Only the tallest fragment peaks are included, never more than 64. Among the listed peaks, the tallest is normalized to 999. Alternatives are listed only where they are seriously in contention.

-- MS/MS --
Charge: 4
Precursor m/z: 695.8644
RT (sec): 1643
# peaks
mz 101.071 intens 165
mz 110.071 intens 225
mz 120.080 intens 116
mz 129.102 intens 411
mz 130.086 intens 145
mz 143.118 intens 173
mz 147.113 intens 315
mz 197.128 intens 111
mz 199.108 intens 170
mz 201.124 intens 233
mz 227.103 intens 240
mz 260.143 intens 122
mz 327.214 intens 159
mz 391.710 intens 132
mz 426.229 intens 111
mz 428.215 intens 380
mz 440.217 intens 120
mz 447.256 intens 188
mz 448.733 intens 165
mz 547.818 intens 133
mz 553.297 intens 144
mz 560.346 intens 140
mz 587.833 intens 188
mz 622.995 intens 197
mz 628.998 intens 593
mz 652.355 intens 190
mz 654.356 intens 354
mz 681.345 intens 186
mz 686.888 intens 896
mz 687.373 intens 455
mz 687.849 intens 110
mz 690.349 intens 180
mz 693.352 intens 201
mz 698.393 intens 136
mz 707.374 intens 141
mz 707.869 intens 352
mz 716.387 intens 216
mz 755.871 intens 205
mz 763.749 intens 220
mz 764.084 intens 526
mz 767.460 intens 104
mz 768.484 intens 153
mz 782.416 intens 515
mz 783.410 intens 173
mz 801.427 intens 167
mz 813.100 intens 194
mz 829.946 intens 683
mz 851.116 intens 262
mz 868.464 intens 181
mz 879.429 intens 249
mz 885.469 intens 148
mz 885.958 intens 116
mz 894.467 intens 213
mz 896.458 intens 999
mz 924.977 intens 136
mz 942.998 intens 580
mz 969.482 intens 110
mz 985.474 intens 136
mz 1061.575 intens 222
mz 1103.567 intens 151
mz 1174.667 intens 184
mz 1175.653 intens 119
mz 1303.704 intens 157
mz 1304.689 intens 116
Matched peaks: 101.071 is Imm-Q, 110.071 is Imm-H, 129.102 is y1-H2O, 130.086 is y1-NH3, 143.118 is a2, 147.113 is y1, 199.108 is int PT, 201.124 is int IS, 227.103 is int PE, 327.214 is b3, 391.710 is b7²⁺, 428.215 is int GIQE, 440.217 is b8-NH3²⁺, 447.256 is y4, 448.733 is b8²⁺, 560.346 is y5, 587.833 is y11²⁺, 628.998 is y18³⁺, 652.355 is y12²⁺, 654.356 is b6, 707.374 is y13-H2O²⁺, 707.869 is y13-NH3²⁺, 716.387 is y13²⁺, 782.416 is b7, 801.427 is y15²⁺, 829.946 is y16²⁺, 868.464 is a8, 879.429 is b8-NH3, 885.469 is y17-H2O²⁺, 885.958 is y17-NH3²⁺, 894.467 is y17²⁺, 896.458 is b8, 942.998 is y18²⁺, 1061.575 is y10, 1174.667 is y11, 1303.704 is y12
Top candidate: AVRPTEQNPEGGIQEIN[Ammonia-loss]GPIHISNVK
Assignment confidence: medium, 65%
Observed mass: 2779.428 Da

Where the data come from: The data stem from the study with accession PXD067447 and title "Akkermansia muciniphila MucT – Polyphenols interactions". Origin (species): Akkermansia muciniphila ATCC BAA-835. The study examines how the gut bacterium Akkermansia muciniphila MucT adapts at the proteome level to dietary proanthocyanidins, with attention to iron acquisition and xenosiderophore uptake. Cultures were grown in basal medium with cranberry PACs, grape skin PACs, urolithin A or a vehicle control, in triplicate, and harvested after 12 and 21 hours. Experimental condition: strain: MucT (ATCC BAA-835); material: cells; medium: basal medium; treatment: vehicle control; time: 12 h. The peptides result from digestion with trypsin. Measured on Orbitrap Exploris 480 (HCD).